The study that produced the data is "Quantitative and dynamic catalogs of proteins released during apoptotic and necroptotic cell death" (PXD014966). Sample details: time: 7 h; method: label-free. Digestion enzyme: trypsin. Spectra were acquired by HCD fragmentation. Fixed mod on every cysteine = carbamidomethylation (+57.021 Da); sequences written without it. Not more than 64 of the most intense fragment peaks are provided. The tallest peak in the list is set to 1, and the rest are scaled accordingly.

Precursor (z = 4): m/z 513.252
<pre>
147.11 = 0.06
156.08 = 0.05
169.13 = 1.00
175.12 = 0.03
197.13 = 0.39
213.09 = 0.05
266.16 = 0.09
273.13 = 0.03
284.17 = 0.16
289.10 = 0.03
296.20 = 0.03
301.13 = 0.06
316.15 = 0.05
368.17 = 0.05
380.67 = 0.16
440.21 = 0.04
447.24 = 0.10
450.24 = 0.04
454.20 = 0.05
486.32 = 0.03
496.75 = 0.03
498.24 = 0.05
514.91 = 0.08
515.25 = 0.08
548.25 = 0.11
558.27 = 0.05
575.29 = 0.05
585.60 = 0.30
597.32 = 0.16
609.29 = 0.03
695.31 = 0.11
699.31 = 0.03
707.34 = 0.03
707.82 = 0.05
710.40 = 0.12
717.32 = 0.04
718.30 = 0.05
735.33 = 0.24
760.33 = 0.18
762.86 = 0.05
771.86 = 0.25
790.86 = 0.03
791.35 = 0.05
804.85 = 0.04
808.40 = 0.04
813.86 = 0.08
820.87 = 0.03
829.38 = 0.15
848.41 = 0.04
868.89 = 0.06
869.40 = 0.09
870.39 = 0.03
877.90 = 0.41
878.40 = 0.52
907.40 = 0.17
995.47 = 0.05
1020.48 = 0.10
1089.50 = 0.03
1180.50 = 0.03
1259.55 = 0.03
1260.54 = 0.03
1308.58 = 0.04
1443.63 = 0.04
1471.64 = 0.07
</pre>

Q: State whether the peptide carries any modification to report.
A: No reportable modification.

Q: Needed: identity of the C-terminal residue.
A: Lysine, written K.

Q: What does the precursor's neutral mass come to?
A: Mass (neutral) 2048.979 Da, computed as (m/z − 1.00728) × 4.

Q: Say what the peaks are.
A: y1 +K = 147.11 | y2 +H = 284.17 | y3 +Y = 447.24 | y4 +Q = 575.29 | y5 +C = 735.33 | y5²⁺ = 368.17 | y6 +L = 848.41 | y7 +F = 995.47 | y10²⁺ +RFD = 707.34 | y11²⁺ +E = 771.86 | y11³⁺ = 514.91 | y12²⁺ +D = 829.38 | y13²⁺ +P = 877.90 | y13³⁺ = 585.60 | b2 +VP = 197.13 | b3 +V = 296.20 | y2-H2O = 266.16 | y4-NH3 = 558.27 | y5-NH3 = 718.30 | y11-H2O²⁺ = 762.86 | y12-NH3²⁺ = 820.87 | y13-H2O²⁺ = 868.89 | y13-NH3²⁺ = 869.40 | a2 = 169.13 | PD internal = 213.09 | YH-CO internal = 273.13 | CQ internal = 289.10 | YH internal = 301.13 | DERF internal = 548.25 | PDERFD internal = 760.33 | y11³⁺+i = 515.25 | y13²⁺+i = 878.40

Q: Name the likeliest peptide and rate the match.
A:
  VPVPDERFDFLCQYHK	confident

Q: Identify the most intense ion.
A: Ion a2 is the peak at m/z 169.13: the first 2 residues (VP), charge 1+, minus CO.

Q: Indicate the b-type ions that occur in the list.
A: b2 and b3.